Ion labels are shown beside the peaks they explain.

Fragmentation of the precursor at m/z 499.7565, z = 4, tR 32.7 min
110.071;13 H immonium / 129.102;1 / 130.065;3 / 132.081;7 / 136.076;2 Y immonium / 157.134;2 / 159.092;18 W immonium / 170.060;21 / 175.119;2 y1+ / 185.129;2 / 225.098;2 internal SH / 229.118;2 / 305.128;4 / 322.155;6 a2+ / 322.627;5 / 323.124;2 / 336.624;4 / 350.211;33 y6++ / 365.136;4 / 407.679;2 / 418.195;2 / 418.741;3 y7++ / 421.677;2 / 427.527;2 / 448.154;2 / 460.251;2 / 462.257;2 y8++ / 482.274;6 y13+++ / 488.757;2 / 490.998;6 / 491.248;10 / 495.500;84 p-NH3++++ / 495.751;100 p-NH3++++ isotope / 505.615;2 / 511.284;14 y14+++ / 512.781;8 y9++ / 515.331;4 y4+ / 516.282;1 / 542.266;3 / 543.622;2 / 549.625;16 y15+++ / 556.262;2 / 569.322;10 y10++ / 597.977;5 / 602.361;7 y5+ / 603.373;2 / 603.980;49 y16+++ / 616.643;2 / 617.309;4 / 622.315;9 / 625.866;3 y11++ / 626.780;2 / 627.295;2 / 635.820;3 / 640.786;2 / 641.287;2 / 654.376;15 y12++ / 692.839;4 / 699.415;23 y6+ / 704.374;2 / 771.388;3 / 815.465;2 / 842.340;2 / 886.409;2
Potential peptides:
1) WYDSHGLITSHPSQVLR - 0.99
Elemental formula: C90H134N26O26; Precursor error: +0.3 ppm; Cleavages seen: 14 of 16; Order taken from the database: Q14-L16

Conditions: Sample conditions: run type: standard. Fragmented by HCD. Source: synthetic peptides.